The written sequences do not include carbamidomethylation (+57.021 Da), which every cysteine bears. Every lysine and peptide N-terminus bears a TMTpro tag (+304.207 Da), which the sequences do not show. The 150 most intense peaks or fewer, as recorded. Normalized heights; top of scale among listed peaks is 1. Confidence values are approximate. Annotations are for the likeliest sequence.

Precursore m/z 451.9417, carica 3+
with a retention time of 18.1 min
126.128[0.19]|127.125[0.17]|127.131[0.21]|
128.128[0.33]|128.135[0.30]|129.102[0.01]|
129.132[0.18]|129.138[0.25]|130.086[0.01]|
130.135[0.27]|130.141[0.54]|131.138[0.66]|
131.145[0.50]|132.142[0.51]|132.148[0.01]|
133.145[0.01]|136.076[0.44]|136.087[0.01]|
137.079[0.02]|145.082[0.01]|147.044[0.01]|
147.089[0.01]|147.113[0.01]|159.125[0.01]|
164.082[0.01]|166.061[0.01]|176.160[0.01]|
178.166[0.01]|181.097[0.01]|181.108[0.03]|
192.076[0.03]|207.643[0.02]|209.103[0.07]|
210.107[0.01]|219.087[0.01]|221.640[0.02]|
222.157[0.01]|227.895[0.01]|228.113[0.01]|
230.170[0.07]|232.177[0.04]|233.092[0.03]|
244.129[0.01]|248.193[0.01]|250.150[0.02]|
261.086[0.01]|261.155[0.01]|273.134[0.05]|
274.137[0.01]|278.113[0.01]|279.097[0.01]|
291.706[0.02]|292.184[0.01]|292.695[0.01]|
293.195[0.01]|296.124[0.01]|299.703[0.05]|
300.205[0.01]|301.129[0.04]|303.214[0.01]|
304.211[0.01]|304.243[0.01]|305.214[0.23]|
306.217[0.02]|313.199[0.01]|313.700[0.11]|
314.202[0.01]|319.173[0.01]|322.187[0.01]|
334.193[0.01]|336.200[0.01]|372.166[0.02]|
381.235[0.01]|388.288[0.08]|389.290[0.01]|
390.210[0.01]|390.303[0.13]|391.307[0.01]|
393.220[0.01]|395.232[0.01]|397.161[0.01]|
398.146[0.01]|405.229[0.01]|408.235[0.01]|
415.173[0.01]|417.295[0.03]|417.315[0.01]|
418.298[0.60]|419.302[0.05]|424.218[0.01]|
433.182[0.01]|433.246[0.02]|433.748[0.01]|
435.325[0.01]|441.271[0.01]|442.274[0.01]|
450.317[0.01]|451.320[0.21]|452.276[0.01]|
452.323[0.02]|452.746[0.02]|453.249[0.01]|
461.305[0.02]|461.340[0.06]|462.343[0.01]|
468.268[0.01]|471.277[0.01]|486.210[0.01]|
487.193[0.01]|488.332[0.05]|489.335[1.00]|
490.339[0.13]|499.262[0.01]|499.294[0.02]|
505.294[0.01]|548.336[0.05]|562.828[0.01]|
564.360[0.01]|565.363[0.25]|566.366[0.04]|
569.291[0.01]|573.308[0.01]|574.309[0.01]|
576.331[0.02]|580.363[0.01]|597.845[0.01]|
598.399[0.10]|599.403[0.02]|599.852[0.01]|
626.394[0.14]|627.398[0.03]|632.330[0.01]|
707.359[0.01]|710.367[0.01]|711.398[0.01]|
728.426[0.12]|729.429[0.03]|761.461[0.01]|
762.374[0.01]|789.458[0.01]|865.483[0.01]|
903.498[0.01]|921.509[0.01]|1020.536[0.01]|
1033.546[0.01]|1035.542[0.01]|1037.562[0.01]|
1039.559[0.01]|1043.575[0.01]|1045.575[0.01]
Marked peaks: 565.363: y2+ +NK | 865.483: y5+ +GWG | 433.246: y5++ | 489.335: b2+ +AI | 789.458: b5+ +GWG | 903.498: b6+ +N | 548.336: y2-NH3+ | 461.340: a2+ | 761.461: a5+ | 301.129: internal GWG | 415.173: internal GWGN | 305.214: cleaved tag | 126.128: reporter | 127.125: reporter | 127.131: reporter | 128.128: reporter | 128.135: reporter | 129.132: reporter | 129.138: reporter | 130.135: reporter | 130.141: reporter | 131.138: reporter | 131.145: reporter | 132.142: reporter | 132.148: reporter | 133.145: reporter | 306.217: cleaved tag isotope | 433.748: y5++ isotope | 462.343: a2+ isotope | 490.339: b2+ isotope | 566.366: y2+ isotope
Possible peptides:
  AIGWGNK (likely)

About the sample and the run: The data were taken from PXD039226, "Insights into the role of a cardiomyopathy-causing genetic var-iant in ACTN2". Taxon: Mus musculus. The sample: strain: C57BL/6J; material: embryonic heart ventricle; time: embryonic day 15.5; multiplexed genotypes: wild type and homozygous Actn2 p.Met228Thr (6 each). Cleavage enzyme: trypsin. The instrument was Q Exactive HF.